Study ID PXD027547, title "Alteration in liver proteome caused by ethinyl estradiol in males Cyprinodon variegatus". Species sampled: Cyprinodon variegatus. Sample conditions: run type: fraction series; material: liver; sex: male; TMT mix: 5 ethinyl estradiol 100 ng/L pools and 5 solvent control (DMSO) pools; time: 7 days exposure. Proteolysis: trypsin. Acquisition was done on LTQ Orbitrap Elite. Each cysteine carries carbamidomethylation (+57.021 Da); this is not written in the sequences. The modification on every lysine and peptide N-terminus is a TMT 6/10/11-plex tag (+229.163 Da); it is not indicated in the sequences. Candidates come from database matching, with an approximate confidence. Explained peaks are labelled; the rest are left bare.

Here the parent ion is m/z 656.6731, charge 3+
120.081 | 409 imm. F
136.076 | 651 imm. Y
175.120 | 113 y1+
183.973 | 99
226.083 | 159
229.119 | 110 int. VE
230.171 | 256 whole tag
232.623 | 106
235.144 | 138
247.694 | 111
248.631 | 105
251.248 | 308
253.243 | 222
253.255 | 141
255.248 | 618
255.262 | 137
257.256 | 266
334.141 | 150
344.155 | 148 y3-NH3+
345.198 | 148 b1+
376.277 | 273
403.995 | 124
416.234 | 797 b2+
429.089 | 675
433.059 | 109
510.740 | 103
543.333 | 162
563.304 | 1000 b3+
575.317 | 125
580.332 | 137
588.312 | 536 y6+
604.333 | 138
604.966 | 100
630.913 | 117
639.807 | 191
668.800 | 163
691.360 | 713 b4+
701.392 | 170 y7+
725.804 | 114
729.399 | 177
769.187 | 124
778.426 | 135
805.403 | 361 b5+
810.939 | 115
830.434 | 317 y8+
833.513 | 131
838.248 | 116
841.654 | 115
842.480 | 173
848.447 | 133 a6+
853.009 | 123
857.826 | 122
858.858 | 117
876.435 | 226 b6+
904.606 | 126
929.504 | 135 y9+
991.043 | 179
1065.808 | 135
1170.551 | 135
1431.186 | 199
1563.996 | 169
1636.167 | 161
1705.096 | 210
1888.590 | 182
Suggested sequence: DAFQNAYVELGGLGER (confidence 99%)
Mods: only the fixed ones
Monoisotopic mass: 1966.9951 Da
Matched intensity: 44%
Bonds covered: 11 of 15
Measured neutral mass: 1966.997 Da